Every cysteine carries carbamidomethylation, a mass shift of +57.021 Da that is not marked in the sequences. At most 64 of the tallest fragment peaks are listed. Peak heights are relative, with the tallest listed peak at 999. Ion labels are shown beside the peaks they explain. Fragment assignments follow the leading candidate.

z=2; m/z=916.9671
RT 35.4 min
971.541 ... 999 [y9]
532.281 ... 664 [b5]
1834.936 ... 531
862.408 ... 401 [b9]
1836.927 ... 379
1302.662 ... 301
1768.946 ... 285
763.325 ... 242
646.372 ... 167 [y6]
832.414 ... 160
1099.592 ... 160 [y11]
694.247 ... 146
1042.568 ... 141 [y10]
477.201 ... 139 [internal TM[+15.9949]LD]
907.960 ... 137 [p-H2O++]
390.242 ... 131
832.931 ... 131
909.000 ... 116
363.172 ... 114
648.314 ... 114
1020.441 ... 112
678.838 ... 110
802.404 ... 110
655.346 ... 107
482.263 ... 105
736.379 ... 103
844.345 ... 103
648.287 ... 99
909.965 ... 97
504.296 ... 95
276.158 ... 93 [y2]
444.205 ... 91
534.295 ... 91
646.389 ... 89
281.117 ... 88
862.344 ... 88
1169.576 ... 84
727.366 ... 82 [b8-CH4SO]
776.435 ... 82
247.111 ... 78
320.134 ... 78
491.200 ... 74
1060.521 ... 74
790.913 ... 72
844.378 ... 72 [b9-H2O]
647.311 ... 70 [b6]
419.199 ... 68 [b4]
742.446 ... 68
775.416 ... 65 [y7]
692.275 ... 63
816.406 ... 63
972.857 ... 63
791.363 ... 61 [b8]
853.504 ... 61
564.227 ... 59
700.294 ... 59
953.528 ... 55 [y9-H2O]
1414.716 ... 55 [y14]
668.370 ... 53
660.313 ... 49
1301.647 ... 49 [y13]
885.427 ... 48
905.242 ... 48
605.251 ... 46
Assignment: VATM[+15.9949]LDSGAPVEIGSIEK
Certainty: high, 99%
Other contenders: none
Modified residues: oxidation on M4; Calculated mass: 1831.9237 Da; Mass error: -2.2 ppm; Share of listed intensity explained: 39%; Species: Brucella abortus; Neutral mass: 1831.920 Da; Order not shown by the fragments: V1-M4, P10-V11, I13-I16, E17-K18

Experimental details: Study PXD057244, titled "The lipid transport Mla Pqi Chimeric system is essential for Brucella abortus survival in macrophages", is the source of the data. The sample originates from Brucella abortus. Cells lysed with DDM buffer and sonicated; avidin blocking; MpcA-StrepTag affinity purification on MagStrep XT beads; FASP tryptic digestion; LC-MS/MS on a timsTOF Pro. The sample: material: cell lysate; extract: Strep-tag affinity pull-down of MpcA (MagStrep XT beads). Enzyme: trypsin. Acquired on timsTOF Pro.